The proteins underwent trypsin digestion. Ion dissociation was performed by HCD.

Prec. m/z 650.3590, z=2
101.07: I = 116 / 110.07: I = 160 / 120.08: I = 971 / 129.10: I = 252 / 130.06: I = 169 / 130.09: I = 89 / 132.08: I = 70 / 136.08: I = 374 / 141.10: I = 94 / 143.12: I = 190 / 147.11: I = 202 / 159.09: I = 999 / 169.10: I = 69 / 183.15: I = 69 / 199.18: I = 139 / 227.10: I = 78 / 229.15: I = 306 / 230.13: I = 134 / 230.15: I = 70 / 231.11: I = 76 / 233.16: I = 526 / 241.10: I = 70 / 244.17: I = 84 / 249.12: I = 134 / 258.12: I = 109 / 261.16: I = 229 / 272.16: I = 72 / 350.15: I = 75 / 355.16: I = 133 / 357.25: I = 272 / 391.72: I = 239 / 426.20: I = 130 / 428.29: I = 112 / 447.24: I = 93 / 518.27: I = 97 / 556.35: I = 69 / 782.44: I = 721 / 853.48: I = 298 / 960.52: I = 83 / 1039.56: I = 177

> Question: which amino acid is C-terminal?
Lysine (K).

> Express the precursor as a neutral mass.
Subtract 1.00728 from the m/z and multiply the result by 2: 1298.703 Da.

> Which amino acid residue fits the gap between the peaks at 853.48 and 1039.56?
gap=186.08; residue=tryptophan (W); residue mass=186.08

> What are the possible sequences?
- FLWAPEQAPLK [99%]

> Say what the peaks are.
147.11 y1 | 357.25 y3 | 428.29 y4 | 556.35 y5 | 782.44 y7 | 391.72 y7^2 | 853.48 y8 | 1039.56 y9 | 261.16 b2 | 447.24 b3 | 518.27 b4 | 129.10 y1-18 | 130.09 y1-17 | 233.16 a2 | 141.10 int. AP-28 | 169.10 int. AP | 227.10 int. PE | 230.13 int. WA-28 | 258.12 int. WA | 355.16 int. PEQ | 426.20 int. APEQ | 101.07 imm. Q | 120.08 imm. F | 159.09 imm. W